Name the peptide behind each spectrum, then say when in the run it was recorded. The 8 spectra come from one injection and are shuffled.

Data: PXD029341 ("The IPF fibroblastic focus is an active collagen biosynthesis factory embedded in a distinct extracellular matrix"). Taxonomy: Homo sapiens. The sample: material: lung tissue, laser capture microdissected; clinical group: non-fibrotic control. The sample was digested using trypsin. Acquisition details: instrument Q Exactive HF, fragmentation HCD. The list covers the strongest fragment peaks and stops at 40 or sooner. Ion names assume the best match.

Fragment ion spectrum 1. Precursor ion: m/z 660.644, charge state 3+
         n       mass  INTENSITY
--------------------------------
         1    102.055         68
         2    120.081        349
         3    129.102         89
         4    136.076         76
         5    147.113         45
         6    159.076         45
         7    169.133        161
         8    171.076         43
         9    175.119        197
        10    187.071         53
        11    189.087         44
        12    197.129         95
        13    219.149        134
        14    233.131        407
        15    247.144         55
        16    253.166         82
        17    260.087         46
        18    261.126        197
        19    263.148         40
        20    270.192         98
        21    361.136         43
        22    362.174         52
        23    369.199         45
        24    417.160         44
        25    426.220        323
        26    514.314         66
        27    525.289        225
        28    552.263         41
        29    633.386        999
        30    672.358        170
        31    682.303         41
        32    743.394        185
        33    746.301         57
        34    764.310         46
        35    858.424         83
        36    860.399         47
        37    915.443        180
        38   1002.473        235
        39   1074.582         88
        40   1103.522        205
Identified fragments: 175.119 -> y1 | 369.199 -> y3 | 426.220 -> y4 | 525.289 -> y5 | 263.148 -> y5 2+ | 672.358 -> y6 | 743.394 -> y7 | 858.424 -> y8 | 915.443 -> y9 | 1002.473 -> y10 | 1103.522 -> y11 | 552.263 -> y11 2+ | 860.399 -> y17 2+ | 261.126 -> b2 | 362.174 -> b3 | 764.310 -> b7 | 197.129 -> b2-CH4SO | 746.301 -> b7-H2O | 233.131 -> a2 | 159.076 -> TG internal | 171.076 -> TS-H2O internal | 187.071 -> GE internal | 189.087 -> TS internal | 219.149 -> FV-CO internal | 247.144 -> FV internal | 260.087 -> SGD internal | 361.136 -> TSGD internal | 417.160 -> TGEE internal | 102.055 -> imm(E) | 120.081 -> imm(F)
Best candidate: M(ox)LTGEESLTSGDAFVGGHR, 0.99
RT: 48.1 min

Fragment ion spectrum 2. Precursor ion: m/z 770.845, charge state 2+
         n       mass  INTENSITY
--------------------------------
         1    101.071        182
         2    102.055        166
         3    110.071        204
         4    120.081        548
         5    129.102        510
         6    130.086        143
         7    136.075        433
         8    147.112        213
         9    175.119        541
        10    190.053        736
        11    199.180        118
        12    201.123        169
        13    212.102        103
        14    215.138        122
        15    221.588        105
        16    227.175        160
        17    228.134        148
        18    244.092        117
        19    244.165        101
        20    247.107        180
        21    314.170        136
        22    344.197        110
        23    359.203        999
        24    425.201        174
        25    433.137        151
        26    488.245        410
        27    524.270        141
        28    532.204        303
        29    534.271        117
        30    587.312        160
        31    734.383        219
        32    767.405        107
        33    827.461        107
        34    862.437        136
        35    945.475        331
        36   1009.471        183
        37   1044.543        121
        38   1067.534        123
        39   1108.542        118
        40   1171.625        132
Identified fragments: 175.119 -> y1 | 359.203 -> y3 | 488.245 -> y4 | 587.312 -> y5 | 734.383 -> y6 | 862.437 -> y7 | 1009.471 -> y8 | 1108.542 -> y9 | 190.053 -> b1 | 433.137 -> b3 | 532.204 -> b4 | 945.475 -> y8-CH4SO | 1044.543 -> y9-CH4SO | 228.134 -> QV internal | 244.092 -> DQ internal | 101.071 -> imm(Q) | 102.055 -> imm(E) | 120.081 -> imm(F)
Best candidate: (ac)-M(ox)DQVM(ox)QFVEPSR, 0.99
RT: 59.5 min

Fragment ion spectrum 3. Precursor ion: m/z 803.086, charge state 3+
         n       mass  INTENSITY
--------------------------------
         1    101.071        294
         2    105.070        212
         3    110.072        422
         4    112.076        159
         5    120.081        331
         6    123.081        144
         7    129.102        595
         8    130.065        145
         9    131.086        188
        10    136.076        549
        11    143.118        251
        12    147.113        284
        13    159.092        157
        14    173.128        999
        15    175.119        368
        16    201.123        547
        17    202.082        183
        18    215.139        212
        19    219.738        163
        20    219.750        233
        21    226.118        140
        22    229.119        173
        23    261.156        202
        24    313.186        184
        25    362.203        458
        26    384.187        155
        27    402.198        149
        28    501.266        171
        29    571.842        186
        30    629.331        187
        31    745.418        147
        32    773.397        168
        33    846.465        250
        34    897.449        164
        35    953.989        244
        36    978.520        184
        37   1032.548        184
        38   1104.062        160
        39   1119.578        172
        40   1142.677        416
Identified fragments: 147.113 -> y1 | 261.156 -> y2 | 362.203 -> y3 | 745.418 -> y7 | 846.465 -> y8 | 1032.548 -> y9 | 1119.578 -> y10 | 897.449 -> y16 2+ | 953.989 -> y17 2+ | 1104.062 -> y20 2+ | 201.123 -> b2 | 402.198 -> b4 | 501.266 -> b5 | 129.102 -> y1-H2O | 384.187 -> b4-H2O | 173.128 -> a2 | 202.082 -> SN internal | 110.072 -> imm(H) | 159.092 -> imm(W)
Best candidate: SLSNVIAHEISHSWTGNLVTNK, 0.99
RT: 73.2 min

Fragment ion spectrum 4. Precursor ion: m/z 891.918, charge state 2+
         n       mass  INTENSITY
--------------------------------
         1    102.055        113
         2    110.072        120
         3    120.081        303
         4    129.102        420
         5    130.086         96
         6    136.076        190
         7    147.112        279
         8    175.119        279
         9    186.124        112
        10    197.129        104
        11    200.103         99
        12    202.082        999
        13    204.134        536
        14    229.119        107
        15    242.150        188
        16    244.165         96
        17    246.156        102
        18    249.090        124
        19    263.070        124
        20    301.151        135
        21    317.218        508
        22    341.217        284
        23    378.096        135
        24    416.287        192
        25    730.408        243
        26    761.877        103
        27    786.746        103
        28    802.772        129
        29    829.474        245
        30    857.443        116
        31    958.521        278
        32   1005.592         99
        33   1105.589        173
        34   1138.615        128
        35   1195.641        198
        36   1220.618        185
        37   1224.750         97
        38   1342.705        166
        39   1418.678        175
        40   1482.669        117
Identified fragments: 147.112 -> y1 | 204.134 -> y2 | 317.218 -> y3 | 416.287 -> y4 | 730.408 -> y7 | 829.474 -> y8 | 958.521 -> y9 | 1105.589 -> y10 | 1220.618 -> y11 | 1482.669 -> y13 | 202.082 -> b2 | 301.151 -> b3 | 129.102 -> y1-H2O | 130.086 -> y1-NH3 | 186.124 -> y2-H2O | 1418.678 -> y13-CH4SO | 229.119 -> EV internal | 263.070 -> DM(ox) internal | 341.217 -> AVLG internal | 378.096 -> DM(ox)D internal | 102.055 -> imm(E) | 120.081 -> imm(F)
Best candidate: SNVDM(ox)DFEVENAVLGK, 0.99
Probably co-isolated: IQAQFGPLAQLSPQER, charge 2, m/z 891.98; its peaks: 175.119 -> y1 | 242.150 -> b2 | 857.443 -> y7 | 1138.615 -> y10 | 1195.641 -> y11 | 1342.705 -> y12
RT: 68.3 min

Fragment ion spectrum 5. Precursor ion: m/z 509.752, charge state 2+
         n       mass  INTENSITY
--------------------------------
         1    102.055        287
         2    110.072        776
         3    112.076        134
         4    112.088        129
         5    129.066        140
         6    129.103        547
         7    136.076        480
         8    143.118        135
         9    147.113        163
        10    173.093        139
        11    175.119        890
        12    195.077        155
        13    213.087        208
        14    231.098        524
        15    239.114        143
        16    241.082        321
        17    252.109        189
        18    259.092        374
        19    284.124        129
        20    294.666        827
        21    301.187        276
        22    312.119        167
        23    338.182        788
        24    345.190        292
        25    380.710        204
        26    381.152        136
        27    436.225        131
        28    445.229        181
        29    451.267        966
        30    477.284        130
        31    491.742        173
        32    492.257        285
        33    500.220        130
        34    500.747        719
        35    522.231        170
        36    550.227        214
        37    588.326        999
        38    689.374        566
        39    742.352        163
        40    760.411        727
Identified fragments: 175.119 -> y1 | 338.182 -> y2 | 451.267 -> y3 | 588.326 -> y4 | 294.666 -> y4 2+ | 689.374 -> y5 | 345.190 -> y5 2+ | 760.411 -> y6 | 380.710 -> y6 2+ | 445.229 -> y7 2+ | 259.092 -> b2 | 436.225 -> y7-H2O 2+ | 241.082 -> b2-H2O | 312.119 -> b3-H2O | 550.227 -> b5-H2O | 102.055 -> a1 | 231.098 -> a2 | 500.747 -> precursor-H2O 2+ | 173.093 -> AT internal | 239.114 -> TH internal | 110.072 -> imm(H) | 112.088 -> imm(R-NH3) | 136.076 -> imm(Y)
Best candidate: EEATHIYR, 0.99
RT: 8.5 min

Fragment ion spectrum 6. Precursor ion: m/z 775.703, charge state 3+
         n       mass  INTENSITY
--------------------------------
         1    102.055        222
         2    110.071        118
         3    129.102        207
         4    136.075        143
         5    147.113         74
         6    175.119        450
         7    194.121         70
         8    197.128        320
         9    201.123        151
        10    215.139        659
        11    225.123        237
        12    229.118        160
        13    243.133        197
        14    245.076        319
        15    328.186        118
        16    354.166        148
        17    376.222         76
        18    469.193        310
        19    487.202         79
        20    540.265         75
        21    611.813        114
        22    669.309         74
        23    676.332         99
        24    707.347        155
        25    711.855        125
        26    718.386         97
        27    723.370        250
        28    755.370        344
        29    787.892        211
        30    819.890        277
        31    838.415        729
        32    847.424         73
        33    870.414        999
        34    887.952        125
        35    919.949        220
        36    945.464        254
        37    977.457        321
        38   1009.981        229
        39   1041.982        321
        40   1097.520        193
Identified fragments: 175.119 -> y1 | 611.813 -> y10 2+ | 676.332 -> y11 2+ | 711.855 -> y12 2+ | 755.370 -> y13 2+ | 819.890 -> y14 2+ | 870.414 -> y15 2+ | 919.949 -> y16 2+ | 977.457 -> y17 2+ | 1041.982 -> y18 2+ | 243.133 -> b2 | 487.202 -> b4 | 723.370 -> y13-CH4SO 2+ | 787.892 -> y14-CH4SO 2+ | 838.415 -> y15-CH4SO 2+ | 887.952 -> y16-CH4SO 2+ | 945.464 -> y17-CH4SO 2+ | 1009.981 -> y18-CH4SO 2+ | 225.123 -> b2-H2O | 354.166 -> b3-H2O | 469.193 -> b4-H2O | 669.309 -> b6-H2O | 102.055 -> a1 | 215.139 -> a2 | 201.123 -> VT internal | 229.118 -> EV internal | 245.076 -> ED internal
Best candidate: ELEDVTESAESM(ox)NREVTTLR, 0.99
RT: 47.0 min

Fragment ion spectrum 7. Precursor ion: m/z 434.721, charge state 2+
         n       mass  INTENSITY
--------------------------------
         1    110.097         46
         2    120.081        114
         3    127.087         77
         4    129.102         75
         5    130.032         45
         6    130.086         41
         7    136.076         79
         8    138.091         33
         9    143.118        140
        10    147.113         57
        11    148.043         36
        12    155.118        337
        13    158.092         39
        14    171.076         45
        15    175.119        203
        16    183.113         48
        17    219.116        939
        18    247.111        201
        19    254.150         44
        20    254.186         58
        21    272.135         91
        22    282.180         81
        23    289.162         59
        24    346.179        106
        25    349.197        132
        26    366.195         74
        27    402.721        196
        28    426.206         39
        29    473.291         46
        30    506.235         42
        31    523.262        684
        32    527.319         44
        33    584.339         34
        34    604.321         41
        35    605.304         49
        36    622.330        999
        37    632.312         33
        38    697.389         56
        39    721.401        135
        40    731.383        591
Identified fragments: 175.119 -> y1 | 289.162 -> y2 | 523.262 -> y4 | 622.330 -> y5 | 721.401 -> y6 | 247.111 -> b2 | 346.179 -> b3 | 158.092 -> y1-NH3 | 272.135 -> y2-NH3 | 506.235 -> y4-NH3 | 604.321 -> y5-H2O | 605.304 -> y5-NH3 | 183.113 -> b2-CH4SO | 282.180 -> b3-CH4SO | 219.116 -> a2 | 402.721 -> precursor-CH4SO 2+ | 426.206 -> precursor-NH3 2+ | 120.081 -> imm(F)
Best candidate: M(ox)VVSFNR, 0.99
RT: 20.0 min

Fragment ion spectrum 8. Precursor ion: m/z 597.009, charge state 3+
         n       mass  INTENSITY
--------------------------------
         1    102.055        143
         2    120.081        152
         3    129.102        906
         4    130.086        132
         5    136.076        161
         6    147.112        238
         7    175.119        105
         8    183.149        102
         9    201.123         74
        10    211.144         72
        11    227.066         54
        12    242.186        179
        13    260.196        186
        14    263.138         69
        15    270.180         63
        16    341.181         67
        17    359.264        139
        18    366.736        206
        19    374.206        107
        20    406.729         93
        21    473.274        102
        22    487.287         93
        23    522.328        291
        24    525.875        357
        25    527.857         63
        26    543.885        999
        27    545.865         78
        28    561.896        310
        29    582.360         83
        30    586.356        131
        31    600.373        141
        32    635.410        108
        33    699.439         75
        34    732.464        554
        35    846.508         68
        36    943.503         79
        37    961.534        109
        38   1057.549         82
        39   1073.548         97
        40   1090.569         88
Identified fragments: 147.112 -> y1 | 260.196 -> y2 | 359.264 -> y3 | 522.328 -> y4 | 635.410 -> y5 | 732.464 -> y6 | 366.736 -> y6 2+ | 846.508 -> y7 | 961.534 -> y8 | 1090.569 -> y9 | 242.186 -> b2 | 600.373 -> b6 | 699.439 -> b7 | 943.503 -> b9 | 1057.549 -> b10 | 129.102 -> y1-H2O | 130.086 -> y1-NH3 | 1073.548 -> y9-NH3 | 582.360 -> b6-H2O | 183.149 -> PL-CO internal | 201.123 -> TV internal | 211.144 -> PL internal | 263.138 -> YV internal | 374.206 -> PLY internal | 473.274 -> PLYV internal | 586.356 -> PLYVL internal | 102.055 -> imm(E) | 136.076 -> imm(Y)
Best candidate: IKIGSTVEDNPLYVLK, 0.99
RT: 66.3 min